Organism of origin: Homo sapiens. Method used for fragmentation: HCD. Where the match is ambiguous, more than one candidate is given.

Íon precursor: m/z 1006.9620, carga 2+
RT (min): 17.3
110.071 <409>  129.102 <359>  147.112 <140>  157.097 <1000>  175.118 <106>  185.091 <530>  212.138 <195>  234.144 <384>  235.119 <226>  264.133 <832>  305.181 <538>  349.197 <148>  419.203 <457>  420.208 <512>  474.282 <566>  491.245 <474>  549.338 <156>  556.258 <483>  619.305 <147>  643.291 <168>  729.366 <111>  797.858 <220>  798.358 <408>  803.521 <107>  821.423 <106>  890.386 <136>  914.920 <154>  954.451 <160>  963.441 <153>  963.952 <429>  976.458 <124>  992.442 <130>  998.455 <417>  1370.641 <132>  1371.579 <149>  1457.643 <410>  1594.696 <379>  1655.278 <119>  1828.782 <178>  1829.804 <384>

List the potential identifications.
SPPHHSGFQQYQQADASK
Posterior probability: 0.99

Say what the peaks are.
110.071 imm H, 129.102 y1-H2O, 147.112 y1, 157.097 a2, 185.091 b2, 234.144 y2, 235.119 internal PH, 264.133 b3-H2O, 305.181 y3, 419.203 b4, 420.208 y4, 491.245 y5, 556.258 b5, 619.305 y6, 643.291 b6, 797.858 y14++, 798.358 y14++ M+1, 890.386 b16++, 914.920 y16++, 954.451 y17-H2O++, 963.441 y17++, 998.455 p-NH3++, 1370.641 y12, 1457.643 y13, 1594.696 y14

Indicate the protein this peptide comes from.
Nonsense-mediated mRNA decay factor SMG7 (SMG7, Q92540), residues 781 to 798.